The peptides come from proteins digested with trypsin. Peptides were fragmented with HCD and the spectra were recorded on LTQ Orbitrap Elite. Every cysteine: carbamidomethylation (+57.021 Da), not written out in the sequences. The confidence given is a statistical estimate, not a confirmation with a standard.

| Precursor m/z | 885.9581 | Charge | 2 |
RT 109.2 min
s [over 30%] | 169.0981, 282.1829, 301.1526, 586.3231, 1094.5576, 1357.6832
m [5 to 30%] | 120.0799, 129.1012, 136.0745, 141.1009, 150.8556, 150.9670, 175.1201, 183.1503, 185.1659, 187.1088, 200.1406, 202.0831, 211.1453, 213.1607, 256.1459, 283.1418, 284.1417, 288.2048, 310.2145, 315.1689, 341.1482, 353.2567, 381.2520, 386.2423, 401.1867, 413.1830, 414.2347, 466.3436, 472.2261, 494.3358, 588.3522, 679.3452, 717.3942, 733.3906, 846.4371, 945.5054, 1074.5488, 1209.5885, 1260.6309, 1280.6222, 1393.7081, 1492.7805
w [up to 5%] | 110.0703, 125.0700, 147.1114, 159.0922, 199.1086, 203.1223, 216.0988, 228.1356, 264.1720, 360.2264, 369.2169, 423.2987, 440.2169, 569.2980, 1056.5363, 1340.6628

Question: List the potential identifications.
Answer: VSNLPWEVEESNVIR [99%]

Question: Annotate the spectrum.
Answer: Imm-W 159.0922 | b2-H2O 169.0981 | y1 175.1201 | internal LP-CO 183.1503 | internal VI-CO 185.1659 | b2 187.1088 | internal NL-CO 200.1406 | internal SN 202.0831 | internal LP 211.1453 | internal VI 213.1607 | internal NL 228.1356 | internal PW-CO 256.1459 | b3-H2O 283.1418 | internal PW 284.1417 | y2 288.2048 | b3 301.1526 | internal SNL 315.1689 | a4 386.2423 | internal PWE 413.1830 | b4 414.2347 | y5 588.3522 | y11^2 679.3452 | y6 717.3942 | y7 846.4371 | y8 945.5054 | y9-H2O 1056.5363 | y9 1074.5488 | y10 1260.6309 | y11-NH3 1340.6628 | y11 1357.6832

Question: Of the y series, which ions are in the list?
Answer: y1, y2, y5, y6, y7, y8, y9, y10 and y11.

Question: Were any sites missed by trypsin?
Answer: None were missed.

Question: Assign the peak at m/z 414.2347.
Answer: m/z 414.2347 represents b4, namely the first 4 residues (VSNL), charge 1+.

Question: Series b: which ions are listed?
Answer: b2, b3 and b4.